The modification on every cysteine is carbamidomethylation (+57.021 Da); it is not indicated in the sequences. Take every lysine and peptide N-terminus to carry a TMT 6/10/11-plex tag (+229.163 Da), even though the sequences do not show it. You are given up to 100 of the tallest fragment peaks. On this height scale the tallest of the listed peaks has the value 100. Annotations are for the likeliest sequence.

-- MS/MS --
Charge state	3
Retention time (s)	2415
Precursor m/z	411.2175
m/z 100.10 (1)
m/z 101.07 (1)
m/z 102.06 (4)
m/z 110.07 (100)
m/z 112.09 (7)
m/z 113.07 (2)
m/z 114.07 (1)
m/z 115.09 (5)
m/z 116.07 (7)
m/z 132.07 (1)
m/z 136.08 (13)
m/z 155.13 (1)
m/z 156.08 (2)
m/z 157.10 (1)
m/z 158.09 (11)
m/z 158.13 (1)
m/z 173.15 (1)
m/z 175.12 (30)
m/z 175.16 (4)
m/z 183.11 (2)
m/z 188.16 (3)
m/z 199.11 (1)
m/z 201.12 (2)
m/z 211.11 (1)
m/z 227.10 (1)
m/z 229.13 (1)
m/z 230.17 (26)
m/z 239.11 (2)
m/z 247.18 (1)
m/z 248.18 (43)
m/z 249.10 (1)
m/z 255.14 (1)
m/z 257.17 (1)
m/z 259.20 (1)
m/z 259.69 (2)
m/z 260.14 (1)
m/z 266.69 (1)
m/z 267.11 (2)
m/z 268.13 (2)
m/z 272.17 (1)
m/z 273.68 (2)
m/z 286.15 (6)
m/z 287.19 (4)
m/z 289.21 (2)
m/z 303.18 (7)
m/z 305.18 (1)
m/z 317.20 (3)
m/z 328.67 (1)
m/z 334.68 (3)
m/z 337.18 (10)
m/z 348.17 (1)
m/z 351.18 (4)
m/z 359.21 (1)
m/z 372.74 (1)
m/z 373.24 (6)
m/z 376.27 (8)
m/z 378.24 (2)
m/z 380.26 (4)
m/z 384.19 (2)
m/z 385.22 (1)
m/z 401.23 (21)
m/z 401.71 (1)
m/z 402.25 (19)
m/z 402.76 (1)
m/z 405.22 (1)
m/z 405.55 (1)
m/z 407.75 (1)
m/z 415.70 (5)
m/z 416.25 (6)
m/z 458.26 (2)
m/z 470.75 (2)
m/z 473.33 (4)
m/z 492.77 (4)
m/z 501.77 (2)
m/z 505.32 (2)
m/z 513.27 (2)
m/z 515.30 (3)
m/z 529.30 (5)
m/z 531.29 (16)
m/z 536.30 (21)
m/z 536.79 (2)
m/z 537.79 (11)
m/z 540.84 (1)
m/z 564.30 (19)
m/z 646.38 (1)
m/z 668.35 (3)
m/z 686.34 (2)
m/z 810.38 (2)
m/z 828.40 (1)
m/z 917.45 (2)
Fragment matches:
m/z 175.12: y1 +R
m/z 303.18: y3 +GA
m/z 402.25: y4 +V
m/z 531.29: y5 +E
m/z 668.35: y6 +H
m/z 334.68: y6 2+
m/z 287.19: b1 +G
m/z 401.23: b2 +N
m/z 564.30: b3 +Y
m/z 351.18: b4 2+ +H
m/z 415.70: b5 2+ +E
m/z 158.09: y1-NH3
m/z 229.13: y2-NH3
m/z 286.15: y3-NH3
m/z 385.22: y4-NH3
m/z 513.27: y5-H2O
m/z 259.20: a1
m/z 373.24: a2
m/z 536.30: a3
m/z 157.10: int(VG)
m/z 239.11: int(HE-CO)
m/z 249.10: int(HE-H2O)
m/z 267.11: int(HE)
m/z 102.06: imm E
m/z 110.07: imm H
m/z 112.09: imm R-NH3
m/z 136.08: imm Y
m/z 230.17: tag ion
Shortlist:
* GNYHEVGAR	almost certain, 99%
Chemical formula: C50[13C]4H83N16[15N]O16
Monoisotopic mass: 1230.6308 Da
Intensity explained: 64%
Backbone bonds with an ion: 7 of 8
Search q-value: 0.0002
Protein match: VWFD domain-containing protein (A0A3Q2HF40)
Location: 1120-1128
Taxon: Equus caballus
Precursor neutral mass: 1230.631 Da
Specificity: one end was not made by the enzyme

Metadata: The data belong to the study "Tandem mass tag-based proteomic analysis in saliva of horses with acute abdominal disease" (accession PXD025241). The sample originates from Equus caballus. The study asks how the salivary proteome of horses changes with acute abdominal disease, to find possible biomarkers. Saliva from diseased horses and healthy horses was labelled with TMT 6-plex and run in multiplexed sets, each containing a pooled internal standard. Sample details: material: saliva; mixed conditions: acute abdominal disease and healthy horses with pooled internal standard. Proteins were digested with trypsin. Mass spectrometer used: Q Exactive Plus.